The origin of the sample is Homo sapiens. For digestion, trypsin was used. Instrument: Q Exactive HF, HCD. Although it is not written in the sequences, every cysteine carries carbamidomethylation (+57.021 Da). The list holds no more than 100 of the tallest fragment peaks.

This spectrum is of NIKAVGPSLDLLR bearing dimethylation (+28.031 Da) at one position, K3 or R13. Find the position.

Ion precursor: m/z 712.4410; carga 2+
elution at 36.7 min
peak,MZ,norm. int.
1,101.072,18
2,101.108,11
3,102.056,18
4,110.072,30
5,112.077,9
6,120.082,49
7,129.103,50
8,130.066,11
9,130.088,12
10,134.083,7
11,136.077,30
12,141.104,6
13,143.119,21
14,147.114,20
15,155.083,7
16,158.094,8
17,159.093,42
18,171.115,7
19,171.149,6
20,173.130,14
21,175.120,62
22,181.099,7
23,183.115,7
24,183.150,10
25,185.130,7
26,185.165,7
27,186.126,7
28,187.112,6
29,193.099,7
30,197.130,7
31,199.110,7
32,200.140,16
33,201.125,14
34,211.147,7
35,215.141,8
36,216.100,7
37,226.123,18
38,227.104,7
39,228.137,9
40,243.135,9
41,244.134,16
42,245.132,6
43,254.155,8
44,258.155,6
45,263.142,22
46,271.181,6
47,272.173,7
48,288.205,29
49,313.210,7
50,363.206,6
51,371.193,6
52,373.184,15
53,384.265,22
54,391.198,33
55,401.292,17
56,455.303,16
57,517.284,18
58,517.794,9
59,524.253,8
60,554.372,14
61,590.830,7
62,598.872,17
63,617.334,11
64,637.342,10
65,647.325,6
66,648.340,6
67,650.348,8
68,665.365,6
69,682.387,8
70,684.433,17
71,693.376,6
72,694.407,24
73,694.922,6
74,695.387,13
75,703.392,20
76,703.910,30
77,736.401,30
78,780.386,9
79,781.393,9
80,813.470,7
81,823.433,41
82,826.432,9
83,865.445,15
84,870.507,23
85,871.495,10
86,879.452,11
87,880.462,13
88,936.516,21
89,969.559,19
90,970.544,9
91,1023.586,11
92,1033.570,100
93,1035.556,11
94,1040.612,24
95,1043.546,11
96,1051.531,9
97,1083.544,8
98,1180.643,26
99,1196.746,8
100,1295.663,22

The site turns out to be K3: NIK[Dimethyl]AVGPSLDLLR. Judged by y1 at 175.120, y2 at 288.205 and y10 at 1040.612, the fit is to K3 and not to R13.

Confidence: 90%
Labelled peaks: 158.094 y1-NH3; 175.120 y1; 200.140 a2; 228.137 b2; 271.181 y2-NH3; 288.205 y2; 384.265 b3; 401.292 y3; 455.303 b4; 554.372 b5; 598.872 y11^2; 703.910 precursor-NH3^2; 813.470 y7; 870.507 y8; 969.559 y9; 1023.586 b10; 1040.612 y10; 1196.746 y11